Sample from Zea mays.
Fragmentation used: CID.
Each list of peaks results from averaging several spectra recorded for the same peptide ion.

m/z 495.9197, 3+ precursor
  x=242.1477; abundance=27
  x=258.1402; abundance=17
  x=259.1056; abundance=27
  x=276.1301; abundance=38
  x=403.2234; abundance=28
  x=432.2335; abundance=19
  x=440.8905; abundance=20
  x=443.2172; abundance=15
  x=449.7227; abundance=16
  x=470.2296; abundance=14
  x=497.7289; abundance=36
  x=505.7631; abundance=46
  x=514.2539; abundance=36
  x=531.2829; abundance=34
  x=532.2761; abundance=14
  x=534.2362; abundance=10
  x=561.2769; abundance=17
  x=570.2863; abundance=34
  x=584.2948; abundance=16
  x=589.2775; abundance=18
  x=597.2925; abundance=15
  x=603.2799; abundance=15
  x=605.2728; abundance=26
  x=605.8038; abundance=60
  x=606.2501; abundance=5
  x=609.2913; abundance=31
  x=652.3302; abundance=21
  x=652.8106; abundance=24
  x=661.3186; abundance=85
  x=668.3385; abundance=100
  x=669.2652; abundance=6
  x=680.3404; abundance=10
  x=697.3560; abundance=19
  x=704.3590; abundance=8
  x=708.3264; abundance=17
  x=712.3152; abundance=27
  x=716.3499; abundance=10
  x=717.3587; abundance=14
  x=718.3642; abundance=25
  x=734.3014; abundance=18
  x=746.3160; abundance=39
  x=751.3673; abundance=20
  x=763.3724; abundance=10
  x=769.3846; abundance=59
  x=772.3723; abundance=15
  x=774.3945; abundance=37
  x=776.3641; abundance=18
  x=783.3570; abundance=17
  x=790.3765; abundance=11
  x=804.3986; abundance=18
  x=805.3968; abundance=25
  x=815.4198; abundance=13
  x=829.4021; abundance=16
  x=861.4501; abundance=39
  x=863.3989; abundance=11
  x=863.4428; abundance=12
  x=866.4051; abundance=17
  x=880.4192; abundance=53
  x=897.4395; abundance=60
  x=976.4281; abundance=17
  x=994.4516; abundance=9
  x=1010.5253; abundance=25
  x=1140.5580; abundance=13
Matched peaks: y4 at 403.2234, y5 at 531.2829, y6 at 668.3385, y7 at 769.3846, y8 at 897.4395, y9 at 1010.5253, y9(2+) at 505.7631, y10(2+) at 570.2863, y11(2+) at 605.8038, b2 at 276.1301, y2-NH3 at 258.1402, y5-NH3 at 514.2539, y7-H2O at 751.3673, y8-NH3 at 880.4192, y10-H2O(2+) at 561.2769, b2-NH3 at 259.1056, b12-H2O(2+) at 661.3186, int(LQ) at 242.1477
Candidates, best first:
  FQAELQTHQGAQK	99%
Modifications: none; Molecular formula: C64H100N20O21; Calculated monoisotopic mass: 1484.7372 Da; Share of listed intensity explained: 49%; Backbone bonds with an ion: 8 of 12